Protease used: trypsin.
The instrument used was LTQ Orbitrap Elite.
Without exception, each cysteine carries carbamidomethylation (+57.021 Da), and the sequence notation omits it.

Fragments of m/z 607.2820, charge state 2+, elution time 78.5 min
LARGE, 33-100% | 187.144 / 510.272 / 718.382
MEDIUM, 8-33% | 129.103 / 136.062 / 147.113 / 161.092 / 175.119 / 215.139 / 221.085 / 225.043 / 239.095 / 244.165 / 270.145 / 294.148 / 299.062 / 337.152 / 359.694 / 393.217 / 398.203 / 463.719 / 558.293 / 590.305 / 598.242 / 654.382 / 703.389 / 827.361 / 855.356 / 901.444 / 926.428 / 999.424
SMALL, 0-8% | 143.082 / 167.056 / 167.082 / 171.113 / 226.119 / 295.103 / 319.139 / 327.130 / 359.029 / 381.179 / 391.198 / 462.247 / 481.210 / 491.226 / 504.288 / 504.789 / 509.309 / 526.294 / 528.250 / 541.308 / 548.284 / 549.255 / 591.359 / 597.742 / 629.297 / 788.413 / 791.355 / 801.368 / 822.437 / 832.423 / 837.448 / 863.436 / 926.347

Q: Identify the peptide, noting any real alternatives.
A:
1) TIS(+79.97)NPEVVM(+15.99)K (99%)

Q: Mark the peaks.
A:
y1-18: 129.103
y1: 147.113
a2: 187.144
b2: 215.139
y2: 294.148
y6^2+: 359.694
y3: 393.217
b4-98: 398.203
p-98^2+: 558.293
y6-64: 654.382
y6: 718.382
b8-98: 822.437
y7: 832.423
y8-98: 901.444
y8: 999.424

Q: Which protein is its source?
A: Afadin (Afdn, Q9QZQ1), residues 214 to 223.

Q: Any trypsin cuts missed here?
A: Count: 0.

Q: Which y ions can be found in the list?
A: y1, y2, y3, y6, y7 and y8.

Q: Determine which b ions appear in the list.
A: b2.